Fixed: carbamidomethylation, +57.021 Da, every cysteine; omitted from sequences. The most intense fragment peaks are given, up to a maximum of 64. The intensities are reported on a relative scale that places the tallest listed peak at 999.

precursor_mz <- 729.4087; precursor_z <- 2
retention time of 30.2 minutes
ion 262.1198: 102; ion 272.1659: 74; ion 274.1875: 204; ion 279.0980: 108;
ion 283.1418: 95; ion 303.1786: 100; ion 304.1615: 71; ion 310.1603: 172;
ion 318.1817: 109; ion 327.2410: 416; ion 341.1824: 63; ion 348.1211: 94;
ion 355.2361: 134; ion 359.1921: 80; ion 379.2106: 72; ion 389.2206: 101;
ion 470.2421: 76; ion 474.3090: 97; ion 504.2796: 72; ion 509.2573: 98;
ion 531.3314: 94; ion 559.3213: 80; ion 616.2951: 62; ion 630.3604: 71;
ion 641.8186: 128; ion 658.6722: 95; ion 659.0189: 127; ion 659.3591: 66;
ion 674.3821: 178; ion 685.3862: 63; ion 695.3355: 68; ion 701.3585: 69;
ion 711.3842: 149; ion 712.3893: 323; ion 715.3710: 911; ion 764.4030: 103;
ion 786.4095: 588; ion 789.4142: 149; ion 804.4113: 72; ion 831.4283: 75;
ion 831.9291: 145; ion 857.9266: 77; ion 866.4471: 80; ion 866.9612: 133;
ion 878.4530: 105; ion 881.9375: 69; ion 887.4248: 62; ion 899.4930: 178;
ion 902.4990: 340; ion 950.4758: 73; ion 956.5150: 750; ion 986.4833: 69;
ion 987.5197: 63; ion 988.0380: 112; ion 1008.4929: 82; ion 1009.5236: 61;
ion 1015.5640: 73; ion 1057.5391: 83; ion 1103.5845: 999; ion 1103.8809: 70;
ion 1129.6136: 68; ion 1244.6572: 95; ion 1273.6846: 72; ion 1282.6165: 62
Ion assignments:
303.1786	y(2)
715.3710	y(6)
786.4095	y(7)
899.4930	y(8)
956.5150	y(9)
1103.5845	y(10)
1273.6846	y(12)
355.2361	b(4)
559.3213	b(6)
470.2421	y(9)-NH3^2
327.2410	a(4)
531.3314	a(6)
318.1817	int(GIF)
389.2206	int(AGIF)
First choice: LAGIFGLAPSVEQR (0.99)
PTMs: none; Matched intensity: 47%; Bond coverage: 7 of 13; From protein: Non-ribosomal peptide synthase/polyketide synthase Ta1 (MXAN_3935, Q1D5F8); Protein positions: 8099-8112; Observed mass: 1456.803 Da; Residues whose order the peaks leave open: L1-A2, G3-I4, P9-E12, Q13-R14

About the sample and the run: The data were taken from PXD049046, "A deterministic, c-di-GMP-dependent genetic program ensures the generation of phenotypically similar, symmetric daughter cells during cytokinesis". The sample was obtained from Myxococcus xanthus. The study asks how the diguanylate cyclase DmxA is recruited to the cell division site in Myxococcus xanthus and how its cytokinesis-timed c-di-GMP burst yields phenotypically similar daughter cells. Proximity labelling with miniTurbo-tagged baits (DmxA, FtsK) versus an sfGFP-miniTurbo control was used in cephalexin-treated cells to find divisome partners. Recorded for this sample: material: cells; treatment: biotin 100 µM and cephalexin 35 µg/ml; time: 4 h; medium: 1% CTT liquid medium; extract: streptavidin enrichment of biotinylated proteins, on-bead tryptic digest. Proteins were subjected to digestion with trypsin. Setup: Orbitrap Exploris 480, HCD.